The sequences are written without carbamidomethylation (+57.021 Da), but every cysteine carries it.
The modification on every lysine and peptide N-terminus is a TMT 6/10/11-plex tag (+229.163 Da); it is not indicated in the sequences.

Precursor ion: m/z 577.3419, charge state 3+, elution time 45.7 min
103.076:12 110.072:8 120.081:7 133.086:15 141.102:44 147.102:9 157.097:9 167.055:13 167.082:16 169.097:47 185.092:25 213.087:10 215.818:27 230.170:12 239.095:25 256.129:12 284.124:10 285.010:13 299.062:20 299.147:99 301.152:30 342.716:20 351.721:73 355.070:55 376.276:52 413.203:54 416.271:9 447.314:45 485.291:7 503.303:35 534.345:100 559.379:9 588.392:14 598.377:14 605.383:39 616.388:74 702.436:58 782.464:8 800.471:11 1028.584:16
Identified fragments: 376.276 -> y1, 447.314 -> y2, 534.345 -> y3, 605.383 -> y4, 702.436 -> y5, 351.721 -> y5++, 416.271 -> b2, 503.303 -> b3, 616.388 -> b4, 800.471 -> b6, 1028.584 -> b8, 342.716 -> y5-H2O++, 485.291 -> b3-H2O, 598.377 -> b4-H2O, 782.464 -> b6-H2O, 588.392 -> a4, 141.102 -> internal-PA-CO, 157.097 -> internal-PS-CO, 167.082 -> internal-PS-H2O, 169.097 -> internal-PA, 185.092 -> internal-PS, 213.087 -> internal-DP, 256.129 -> internal-PAS, 284.124 -> internal-DPA, 413.203 -> internal-PSLD, 230.170 -> cleaved tag
Peptide: SVSLPSLDPASAK
Estimated probability: 0.99
Monoisotopic mass: 1729.0027 Da; Mass error: +0.6 ppm; Matched intensity: 70%; Bond coverage: 9 of 12; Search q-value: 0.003; Protein match: Apolipoprotein B-100 (APOB, P04114); Residues: 642-654; Taxon: Homo sapiens

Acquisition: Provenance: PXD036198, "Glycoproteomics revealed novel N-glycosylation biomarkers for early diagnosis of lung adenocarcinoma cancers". The sample material stems from Homo sapiens. Recorded for this sample: material: blood plasma; extract: HILIC-enriched N-glycopeptides, deglycosylated with PNGase F; mixed groups: stage I lung adenocarcinoma and healthy controls. Proteins were subjected to digestion with trypsin. How were the spectra acquired? On Q Exactive HF, using HCD.